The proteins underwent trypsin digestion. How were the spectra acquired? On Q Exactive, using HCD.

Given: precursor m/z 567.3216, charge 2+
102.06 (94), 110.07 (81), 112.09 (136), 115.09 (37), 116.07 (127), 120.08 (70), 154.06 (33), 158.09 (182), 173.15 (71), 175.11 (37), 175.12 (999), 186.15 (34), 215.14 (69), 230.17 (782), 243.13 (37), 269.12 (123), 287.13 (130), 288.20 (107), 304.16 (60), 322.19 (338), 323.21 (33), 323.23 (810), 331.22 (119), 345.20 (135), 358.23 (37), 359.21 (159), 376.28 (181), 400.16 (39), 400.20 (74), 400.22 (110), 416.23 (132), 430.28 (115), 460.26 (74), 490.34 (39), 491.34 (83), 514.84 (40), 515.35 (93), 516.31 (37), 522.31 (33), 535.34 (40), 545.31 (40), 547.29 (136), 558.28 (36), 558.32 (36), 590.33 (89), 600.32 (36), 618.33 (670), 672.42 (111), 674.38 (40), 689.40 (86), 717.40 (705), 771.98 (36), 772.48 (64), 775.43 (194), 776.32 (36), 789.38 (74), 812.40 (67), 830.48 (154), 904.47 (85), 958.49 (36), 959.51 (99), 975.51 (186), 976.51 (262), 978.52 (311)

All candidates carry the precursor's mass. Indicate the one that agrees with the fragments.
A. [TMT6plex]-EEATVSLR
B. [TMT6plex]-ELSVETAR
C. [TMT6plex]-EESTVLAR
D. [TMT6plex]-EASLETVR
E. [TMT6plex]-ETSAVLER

The answer is E, [TMT6plex]-ETSAVLER. Matches among the b and y ions: 5 for A, 4 for B, 4 for C, 4 for D and 11 for E.

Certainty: very strong
Assignments:
  102.06 imm E
  112.09 imm R-NH3
  158.09 y1-NH3
  175.12 y1
  215.14 internal LE-CO
  230.17 intact tag
  243.13 internal LE
  287.13 y2-NH3
  304.16 y2
  331.22 a1
  359.21 b1
  460.26 b2
  516.31 y4
  547.29 b3
  558.32 prec-H2O²⁺
  590.33 a4
  600.32 b4-H2O
  618.33 b4
  674.38 y6
  689.40 a5
  717.40 b5
  775.43 y7
  830.48 b6